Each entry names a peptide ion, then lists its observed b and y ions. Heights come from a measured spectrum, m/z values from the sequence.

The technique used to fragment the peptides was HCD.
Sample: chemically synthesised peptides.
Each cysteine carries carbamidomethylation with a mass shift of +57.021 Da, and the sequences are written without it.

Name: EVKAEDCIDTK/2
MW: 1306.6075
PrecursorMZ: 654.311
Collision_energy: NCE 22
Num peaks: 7
248.160 100 y2
540.255 100 y9++
589.790 67 y10++
636.302 67 y5
672.320 33 b6
951.409 67 y8
1060.462 67 b9

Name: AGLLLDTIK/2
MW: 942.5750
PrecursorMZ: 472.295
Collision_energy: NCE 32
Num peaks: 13
129.066 11 b2
147.113 19 y1
242.150 48 b3
260.197 14 y2
351.723 3 y6++
355.234 6 b4
361.245 21 y3
408.265 1 y7++
476.271 30 y4
589.356 100 y5
702.440 100 y6
815.524 13 y7
872.545 24 y8

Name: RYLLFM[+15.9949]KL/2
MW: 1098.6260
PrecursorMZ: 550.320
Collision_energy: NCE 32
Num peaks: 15
132.102 4 y1
260.197 40 y2
273.674 1 b4++
320.172 3 b2
347.208 3 b5++
407.232 9 y3
420.725 2 b6++
433.256 15 b3
484.773 2 b7++
546.340 65 b4
554.301 4 y4
667.385 2 y5
693.408 100 b5
840.444 61 b6
968.539 4 b7

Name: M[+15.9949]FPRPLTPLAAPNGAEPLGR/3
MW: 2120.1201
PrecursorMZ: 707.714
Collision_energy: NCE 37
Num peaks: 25
175.119 14 y1
232.140 6 y2
295.111 4 b2
345.224 3 y3
430.228 9 b7++
442.277 59 y4
455.741 16 y9++
478.755 9 b8++
491.259 3 y10++
548.265 3 b4
570.815 4 b10++
571.320 18 y5
642.357 8 y6
699.378 36 y7
758.402 5 b6
813.421 39 y8
859.449 47 b7
910.474 100 y9
914.015 3 y18++
981.511 12 y10
1052.548 10 y11
1069.586 9 b9
1140.623 8 b10
1211.661 11 b11
1262.685 2 y13

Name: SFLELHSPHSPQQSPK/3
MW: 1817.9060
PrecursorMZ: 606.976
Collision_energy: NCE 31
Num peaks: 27
147.113 17 y1
235.108 71 b2
244.166 23 y2
331.198 10 y3
342.687 12 y6++
348.192 17 b3
386.203 2 y7++
454.733 19 y8++
477.234 12 b4
503.259 12 y9++
524.764 15 b9++
546.775 15 y10++
568.280 15 b10++
587.315 2 y5
615.305 58 y11++
671.847 38 y12++
680.836 2 b12++
684.367 44 y6
727.377 29 b6
736.368 58 y13++
744.865 4 b13++
771.400 25 y7
788.381 6 b14++
792.910 100 y14++
814.409 10 b7
1005.511 42 y9
1092.543 17 y10

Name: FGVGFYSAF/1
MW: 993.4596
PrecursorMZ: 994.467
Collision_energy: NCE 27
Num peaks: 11
166.086 15 y1
237.123 29 y2
304.166 29 b3
324.155 23 y3
361.187 80 b4
487.219 43 y4
508.255 68 b5
671.319 58 b6
758.351 39 b7
790.377 28 y7
829.388 100 b8

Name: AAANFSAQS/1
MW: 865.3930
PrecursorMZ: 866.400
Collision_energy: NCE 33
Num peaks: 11
143.081 54 b2
214.119 47 b3
234.108 33 y2
305.146 14 y3
328.162 96 b4
392.178 13 y4
475.230 100 b5
539.246 16 y5
562.262 50 b6
633.299 34 b7
761.358 11 b8

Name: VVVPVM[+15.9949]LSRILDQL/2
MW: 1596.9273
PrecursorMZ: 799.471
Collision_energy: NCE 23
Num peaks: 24
199.144 36 b2
260.160 6 y2
298.213 19 b3
375.187 10 y3
395.265 1 b4
488.271 3 y4
555.839 1 b10++
601.356 2 y5
641.369 1 b6
650.868 100 y11++
669.894 2 b12++
700.403 29 y12++
733.924 7 b13++
754.453 1 b7
757.457 1 y6
844.489 3 y7
957.573 2 y8
997.586 2 b9
1104.608 3 y9
1110.670 3 b10
1223.754 6 b11
1300.729 23 y11
1338.781 3 b12
1399.798 2 y12

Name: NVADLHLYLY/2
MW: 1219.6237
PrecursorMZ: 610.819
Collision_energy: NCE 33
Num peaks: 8
182.081 100 y1
214.119 68 b2
285.156 15 b3
295.165 30 y2
650.326 30 b6
763.410 39 b7
926.473 60 b8
1007.520 40 y8

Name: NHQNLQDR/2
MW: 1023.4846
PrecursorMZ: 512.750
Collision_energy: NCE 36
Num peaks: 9
175.119 58 y1
252.109 75 b2
290.146 5 y2
380.168 9 b3
418.204 12 y3
455.728 34 y7++
531.289 21 y4
645.331 70 y5
773.390 100 y6

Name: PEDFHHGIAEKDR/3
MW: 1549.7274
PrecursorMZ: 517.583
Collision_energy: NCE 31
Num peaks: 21
175.119 64 y1
227.103 24 b2
290.146 7 y2
342.130 14 b3
382.162 20 b6++
394.717 10 y7++
410.672 31 b7++
418.241 20 y3
463.246 49 y8++
467.214 6 b8++
531.776 25 y9++
547.283 15 y4
567.254 7 b10++
605.310 23 y10++
618.321 53 y5
626.257 27 b5
662.823 76 y11++
727.345 100 y12++
731.405 16 y6
788.426 72 y7
925.485 23 y8

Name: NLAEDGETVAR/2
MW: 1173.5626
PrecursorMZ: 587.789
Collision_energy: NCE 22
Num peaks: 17
175.119 4 y1
228.134 100 b2
246.156 8 y2
299.171 37 b3
345.224 3 y3
428.214 13 b4
446.272 8 y4
474.225 6 y9++
530.767 9 y10++
543.241 6 b5
575.315 3 y5
632.336 15 y6
729.305 2 b7
747.363 25 y7
876.406 41 y8
929.421 3 b9
947.443 79 y9

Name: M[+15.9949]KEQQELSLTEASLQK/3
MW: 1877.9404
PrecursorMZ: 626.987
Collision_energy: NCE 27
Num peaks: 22
147.113 11 y1
275.171 5 y2
276.138 5 b2
331.152 12 b5++
388.255 3 y3
388.711 4 y7++
395.674 24 b6++
452.216 12 b7++
475.287 18 y4
495.732 18 b8++
533.239 8 b4
546.325 34 y5
602.798 9 b10++
661.297 11 b5
675.367 43 y6
776.415 100 y7
790.340 28 b6
889.499 32 y8
903.424 14 b7
976.531 62 y9
990.456 16 b8
1089.615 11 y10

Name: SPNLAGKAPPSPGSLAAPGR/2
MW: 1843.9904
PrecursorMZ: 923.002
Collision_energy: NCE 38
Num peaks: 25
175.119 4 y1
185.092 11 b2
299.135 16 b3
329.193 12 y3
400.230 4 y4
412.219 19 b4
471.267 4 y5
483.256 12 b5
540.278 4 b6
553.801 14 y12++
584.352 2 y6
653.367 1 y14++
668.373 6 b7
671.383 2 y7
728.405 1 y8
739.410 17 b8
825.458 13 y9
912.490 6 y10
1009.543 14 y11
1106.595 100 y12
1177.632 31 y13
1305.727 5 y14
1362.749 14 y15
1433.786 9 y16
1546.870 1 y17